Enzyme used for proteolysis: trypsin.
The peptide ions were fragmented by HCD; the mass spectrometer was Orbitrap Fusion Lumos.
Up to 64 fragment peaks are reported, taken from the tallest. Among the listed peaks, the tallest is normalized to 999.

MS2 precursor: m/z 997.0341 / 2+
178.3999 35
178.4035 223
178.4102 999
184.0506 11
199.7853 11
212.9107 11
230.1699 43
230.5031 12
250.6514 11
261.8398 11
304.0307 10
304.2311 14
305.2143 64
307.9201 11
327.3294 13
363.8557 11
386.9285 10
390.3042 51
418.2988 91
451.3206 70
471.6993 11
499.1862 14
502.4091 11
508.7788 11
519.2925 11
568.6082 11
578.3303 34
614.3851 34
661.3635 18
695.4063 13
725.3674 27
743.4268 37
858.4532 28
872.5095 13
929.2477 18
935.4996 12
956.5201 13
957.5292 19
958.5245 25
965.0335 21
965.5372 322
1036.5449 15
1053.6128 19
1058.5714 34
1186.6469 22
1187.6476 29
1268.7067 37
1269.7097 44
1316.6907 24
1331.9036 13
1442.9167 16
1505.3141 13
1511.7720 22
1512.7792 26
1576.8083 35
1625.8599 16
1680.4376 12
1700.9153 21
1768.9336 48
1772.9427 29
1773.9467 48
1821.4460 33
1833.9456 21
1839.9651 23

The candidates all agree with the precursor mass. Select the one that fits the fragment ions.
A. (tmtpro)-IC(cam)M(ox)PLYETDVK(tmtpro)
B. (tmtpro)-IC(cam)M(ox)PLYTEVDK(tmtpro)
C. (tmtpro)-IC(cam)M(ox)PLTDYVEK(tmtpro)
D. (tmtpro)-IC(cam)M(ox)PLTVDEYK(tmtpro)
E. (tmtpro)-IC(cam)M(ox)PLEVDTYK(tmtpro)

D
Looking at matched b and y ions, we get 7 for A, 7 for B, 9 for C, 12 for D and 8 for E.

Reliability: almost certain
Fragment matches:
mz,ion
305.2143,tag ion
390.3042,a1
418.2988,b1
451.3206,y1
578.3303,b2
614.3851,y2
661.3635,b3-64
725.3674,b3
743.4268,y3
858.4532,y4
935.4996,b5
957.5292,y5
965.0335,precursor-64(2+)
1036.5449,b6
1058.5714,y6
1186.6469,b8-64
1187.6476,b8-64+i
1268.7067,y8
1269.7097,y8+i
1511.7720,y10-64
1512.7792,y10-64+i